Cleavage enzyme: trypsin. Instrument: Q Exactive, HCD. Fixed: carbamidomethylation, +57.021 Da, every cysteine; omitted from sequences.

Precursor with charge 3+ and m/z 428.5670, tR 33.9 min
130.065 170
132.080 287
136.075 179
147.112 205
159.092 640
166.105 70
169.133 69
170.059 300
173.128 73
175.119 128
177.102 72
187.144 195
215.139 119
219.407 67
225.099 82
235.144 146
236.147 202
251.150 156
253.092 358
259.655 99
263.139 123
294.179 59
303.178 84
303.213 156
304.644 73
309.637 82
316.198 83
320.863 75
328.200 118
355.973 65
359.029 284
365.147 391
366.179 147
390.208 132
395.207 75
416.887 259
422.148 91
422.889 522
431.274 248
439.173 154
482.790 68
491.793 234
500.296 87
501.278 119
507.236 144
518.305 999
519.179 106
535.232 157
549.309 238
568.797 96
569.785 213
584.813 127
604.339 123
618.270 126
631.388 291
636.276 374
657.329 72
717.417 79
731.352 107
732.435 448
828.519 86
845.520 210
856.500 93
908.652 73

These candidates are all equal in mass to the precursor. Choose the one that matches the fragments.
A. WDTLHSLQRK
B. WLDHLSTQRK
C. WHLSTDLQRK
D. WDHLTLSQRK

Candidate D, WDHLTLSQRK.

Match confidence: 99%
Ion assignments:
- 147.112: y1
- 303.213: y2
- 431.274: y3
- 518.305: y4
- 259.655: y4^2
- 631.388: y5
- 316.198: y5^2
- 732.435: y6
- 845.520: y7
- 491.793: y8^2
- 328.200: y8^3
- 549.309: y9^2
- 439.173: b3
- 500.296: y4-H2O
- 501.278: y4-NH3
- 482.790: y8-H2O^2
- 422.889: precursor-NH3^3
- 187.144: internal-LT-CO
- 215.139: internal-LT
- 225.099: internal-DH-CO
- 251.150: internal-HL
- 253.092: internal-DH
- 366.179: internal-DHL
- 159.092: immonium W